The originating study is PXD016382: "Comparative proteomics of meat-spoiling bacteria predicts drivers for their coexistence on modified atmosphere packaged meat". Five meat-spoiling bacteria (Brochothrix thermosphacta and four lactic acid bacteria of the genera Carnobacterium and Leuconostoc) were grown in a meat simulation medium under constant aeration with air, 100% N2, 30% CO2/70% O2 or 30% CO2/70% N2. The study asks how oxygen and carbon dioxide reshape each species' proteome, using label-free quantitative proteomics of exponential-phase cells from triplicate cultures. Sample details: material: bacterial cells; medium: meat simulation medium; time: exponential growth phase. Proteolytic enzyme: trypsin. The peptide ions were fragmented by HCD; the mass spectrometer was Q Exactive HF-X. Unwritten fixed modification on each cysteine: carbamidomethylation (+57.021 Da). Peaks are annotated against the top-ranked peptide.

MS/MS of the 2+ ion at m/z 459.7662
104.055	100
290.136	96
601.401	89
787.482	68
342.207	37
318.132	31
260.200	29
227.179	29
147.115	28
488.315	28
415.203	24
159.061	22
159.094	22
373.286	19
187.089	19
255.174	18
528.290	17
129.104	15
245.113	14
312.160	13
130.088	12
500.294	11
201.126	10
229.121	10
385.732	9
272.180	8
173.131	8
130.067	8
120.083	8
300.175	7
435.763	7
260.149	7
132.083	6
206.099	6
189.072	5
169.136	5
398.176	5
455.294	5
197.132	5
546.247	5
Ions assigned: {"147.115": "y1 +K", "260.200": "y2 +I", "373.286": "y3 +I", "488.315": "y4 +D", "601.401": "y5 +I", "787.482": "y6 +W", "318.132": "b2 +MW", "546.247": "b4 +ID", "129.104": "y1-H2O", "130.088": "y1-NH3", "385.732": "y6-NH3(2+)", "290.136": "a2", "201.126": "internal ID-CO", "227.179": "internal II", "229.121": "internal ID", "272.180": "internal WI-CO", "300.175": "internal WI", "342.207": "internal IDI", "415.203": "internal WID", "455.294": "internal IDII", "528.290": "internal WIDI", "104.055": "imm M", "159.094": "imm W"}
ID: MWIDIIK
Est. probability: 99%
Modified residues: none
Elemental formula: C44H71N9O10S
Calculated mass: 917.5045 Da
Mass error: +14.6 ppm
Intensity explained: 81%
Order taken from the database: none